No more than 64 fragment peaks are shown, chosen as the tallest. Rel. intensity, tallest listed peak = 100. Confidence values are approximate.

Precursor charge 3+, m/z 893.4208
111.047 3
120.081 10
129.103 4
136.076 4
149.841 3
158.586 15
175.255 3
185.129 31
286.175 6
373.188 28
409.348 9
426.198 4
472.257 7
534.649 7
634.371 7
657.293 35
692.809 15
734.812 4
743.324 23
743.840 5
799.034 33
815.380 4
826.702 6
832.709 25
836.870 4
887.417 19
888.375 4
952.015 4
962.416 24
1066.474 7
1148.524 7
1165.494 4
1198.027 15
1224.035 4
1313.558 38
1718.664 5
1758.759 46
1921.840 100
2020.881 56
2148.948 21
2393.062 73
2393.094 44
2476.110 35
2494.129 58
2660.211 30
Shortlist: {"IATPFQVYSWTAPQAEHAMDC[+57.0215]VR": 0.99}
Monoisotopic mass: 2677.2417 Da; Mass error: -0.4 ppm; Protein: Clustered mitochondria protein homolog (CLUH, O75153); Taxon: Homo sapiens; Observed mass: 2677.241 Da; Stretches of unproven order: I1-A2, S9-W10, P13-E16, H17-R23
Matched peaks:
- 888.375: y_7
- 1313.558: y_11
- 657.293: y_11++
- 692.809: y_12++ +A
- 743.324: y_13++ +T
- 1758.759: y_15 +SW
- 1921.840: y_16 +Y
- 2020.881: y_17 +V
- 2148.948: y_18 +Q
- 1148.524: y_19++ +F
- 2393.094: y_20 +P
- 2494.129: y_21 +T
- 185.129: b_2 +IA
- 286.175: b_3 +T
- 734.812: y_13-NH3++
- 1066.474: y_18-NH3++
- 2476.110: y_21-H2O
- 887.417: parent-H2O+++
- 373.188: internal PFQ
- 426.198: internal PQAE
- 472.257: internal PFQV
- 120.081: immonium F
- 136.076: immonium Y

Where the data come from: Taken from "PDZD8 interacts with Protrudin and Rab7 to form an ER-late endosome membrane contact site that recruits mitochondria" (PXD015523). In terms of species, the sample is from Homo sapiens. Experimental condition: strain: HCT116; material: cells; treatment: DSP crosslinking; extract: immunoprecipitation, on-bead tryptic digest. Digestion was done with trypsin. For these measurements the instrument was Q Exactive Plus. Fragment m/z values are singly charged equivalents where a charge could be assigned, and as recorded otherwise.